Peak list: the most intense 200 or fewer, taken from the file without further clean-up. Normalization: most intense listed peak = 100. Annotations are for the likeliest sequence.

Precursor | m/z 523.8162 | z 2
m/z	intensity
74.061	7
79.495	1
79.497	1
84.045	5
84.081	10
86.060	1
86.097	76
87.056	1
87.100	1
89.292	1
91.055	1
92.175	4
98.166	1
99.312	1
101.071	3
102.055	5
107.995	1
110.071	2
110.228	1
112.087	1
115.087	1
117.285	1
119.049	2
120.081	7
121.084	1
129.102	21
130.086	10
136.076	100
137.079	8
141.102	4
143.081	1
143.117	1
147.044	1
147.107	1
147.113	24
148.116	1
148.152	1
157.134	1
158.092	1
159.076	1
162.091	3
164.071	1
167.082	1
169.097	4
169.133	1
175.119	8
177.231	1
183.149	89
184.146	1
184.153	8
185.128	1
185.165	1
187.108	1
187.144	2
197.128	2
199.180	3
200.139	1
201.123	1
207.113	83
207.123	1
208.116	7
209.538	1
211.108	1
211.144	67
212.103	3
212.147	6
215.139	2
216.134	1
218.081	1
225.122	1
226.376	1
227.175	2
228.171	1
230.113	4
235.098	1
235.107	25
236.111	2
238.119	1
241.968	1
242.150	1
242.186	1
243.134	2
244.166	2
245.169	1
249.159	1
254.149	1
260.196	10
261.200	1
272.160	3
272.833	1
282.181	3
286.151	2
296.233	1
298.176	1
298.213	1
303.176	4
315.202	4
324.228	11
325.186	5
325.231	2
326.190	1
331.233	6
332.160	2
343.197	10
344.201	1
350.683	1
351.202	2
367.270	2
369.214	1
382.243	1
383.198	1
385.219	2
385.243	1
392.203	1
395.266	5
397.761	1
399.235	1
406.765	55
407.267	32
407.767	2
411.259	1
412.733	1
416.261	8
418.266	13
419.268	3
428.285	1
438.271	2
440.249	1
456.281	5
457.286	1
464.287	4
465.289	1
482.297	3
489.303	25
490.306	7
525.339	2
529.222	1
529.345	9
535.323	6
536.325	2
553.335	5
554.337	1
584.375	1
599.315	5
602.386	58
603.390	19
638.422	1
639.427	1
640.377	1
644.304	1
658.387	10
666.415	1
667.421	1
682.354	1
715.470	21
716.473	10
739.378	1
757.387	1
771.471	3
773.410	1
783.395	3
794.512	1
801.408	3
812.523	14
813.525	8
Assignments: y1 at 147.11; y2 at 260.20; y3 at 331.23; y4 at 418.27; y5 at 489.30; y6 at 602.39; y7 at 715.47; y8 at 812.52; y8++ at 406.77; b2 at 235.11; b3 at 332.16; y1-H2O at 129.10; y1-NH3 at 130.09; y2-H2O at 242.19; y6-H2O at 584.38; y8-H2O at 794.51; y8-H2O++ at 397.76; a2 at 207.11; internal AP-CO at 141.10; internal IA-CO at 157.13; internal AS at 159.08; internal AP at 169.10; internal PL-CO at 183.15; internal IA at 185.13; internal LI-CO at 199.18; internal PL at 211.14; internal ASA-H2O at 212.10; internal LI at 227.18; internal ASA at 230.11; internal IAS-H2O at 254.15; internal IAS at 272.16; internal APL at 282.18; internal LIA at 298.21; internal PLI at 324.23; internal IASA at 343.20; internal LIAS at 385.24; internal APLI at 395.27; internal PLIAS at 482.30; internal PLIASA at 553.34; imm. K-NH3 at 84.08; imm. L/I at 86.10; imm. Y at 136.08; imm. L/I iso1 at 87.10; imm. Y iso1 at 137.08; y1 iso1 at 148.12; internal PL-CO iso1 at 184.15; a2 iso1 at 208.12; internal PL iso1 at 212.15; b2 iso1 at 236.11; y2 iso1 at 261.20; internal PLI iso1 at 325.23; internal IASA iso1 at 344.20; y8++ iso1 at 407.27; y8++ iso2 at 407.77; y4 iso1 at 419.27; y5 iso1 at 490.31; internal PLIASA iso1 at 554.34; y6 iso1 at 603.39; y7 iso1 at 716.47; y8 iso1 at 813.53
Possible peptides:
1. YAPLIASALK (near certain)
PTMs: none; Calculated mass: 1045.6172 Da; Precursor mass error: +0.6 ppm; Backbone bonds with an ion: 8 of 9; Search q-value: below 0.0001; Source protein: Exported protein (VSAL_I0883, B6EHY9); Protein positions: 650-659; Species: Aliivibrio salmonicida; Order taken from the database: Y1-A2
Likely also present: LRDVDTTIELLQR, charge 3, m/z 524.63; its peaks: y1 at 175.12; y2 at 303.18; b3 at 385.22; y3 at 416.26; y4 at 529.35; b5 at 599.32; y5 at 658.39; y6 at 771.47; b7 at 801.41

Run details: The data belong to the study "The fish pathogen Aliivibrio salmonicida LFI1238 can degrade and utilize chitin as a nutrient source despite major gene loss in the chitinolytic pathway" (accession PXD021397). Source organism: Aliivibrio salmonicida LFI1238. Recorded for this sample: strain: LFI1238; medium: minimal medium with 1% beta-chitin as sole carbon source; time: mid-exponential phase. Enzymatic digestion was performed using trypsin. Spectra from Q Exactive, fragmentation method HCD.